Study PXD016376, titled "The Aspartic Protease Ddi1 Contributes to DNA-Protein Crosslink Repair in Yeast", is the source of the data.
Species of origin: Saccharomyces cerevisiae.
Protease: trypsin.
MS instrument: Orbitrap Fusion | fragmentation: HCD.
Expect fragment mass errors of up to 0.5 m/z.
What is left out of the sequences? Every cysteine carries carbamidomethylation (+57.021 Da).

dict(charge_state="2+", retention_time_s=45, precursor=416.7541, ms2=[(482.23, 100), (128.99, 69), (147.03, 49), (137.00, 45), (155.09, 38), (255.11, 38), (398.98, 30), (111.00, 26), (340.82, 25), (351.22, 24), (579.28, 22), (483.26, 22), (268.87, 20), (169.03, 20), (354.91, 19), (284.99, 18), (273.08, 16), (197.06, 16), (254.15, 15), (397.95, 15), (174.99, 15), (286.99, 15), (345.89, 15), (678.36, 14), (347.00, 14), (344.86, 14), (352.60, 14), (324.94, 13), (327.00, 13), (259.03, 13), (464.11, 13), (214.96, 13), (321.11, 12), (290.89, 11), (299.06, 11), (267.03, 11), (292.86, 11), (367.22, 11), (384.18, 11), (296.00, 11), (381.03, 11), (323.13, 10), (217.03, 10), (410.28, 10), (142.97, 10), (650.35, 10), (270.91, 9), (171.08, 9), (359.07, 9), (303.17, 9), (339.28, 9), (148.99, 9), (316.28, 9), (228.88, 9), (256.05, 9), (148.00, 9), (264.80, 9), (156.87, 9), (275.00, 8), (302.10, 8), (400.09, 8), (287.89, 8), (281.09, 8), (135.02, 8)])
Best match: R[+10.0083]TVDPVK[+8.0142]
Conf.: highly likely, 95%
Could also be: none in contention
Elemental formula: C23[13C]12H63N5[15N]6O11; Calculated monoisotopic mass: 831.4933 Da; Cleavages seen: 4 of 6; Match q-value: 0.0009; Precursor neutral mass: 831.494 Da; Order taken from the database: R1-V3
Annotation: 137.00 -> y1-H2O+ | 155.09 -> y1+ | 254.15 -> y2+ | 339.28 -> a3+ | 351.22 -> y3+ | 367.22 -> b3+ | 482.23 -> b4+ | 483.26 -> b4+ M+1 | 579.28 -> b5+ | 678.36 -> b6+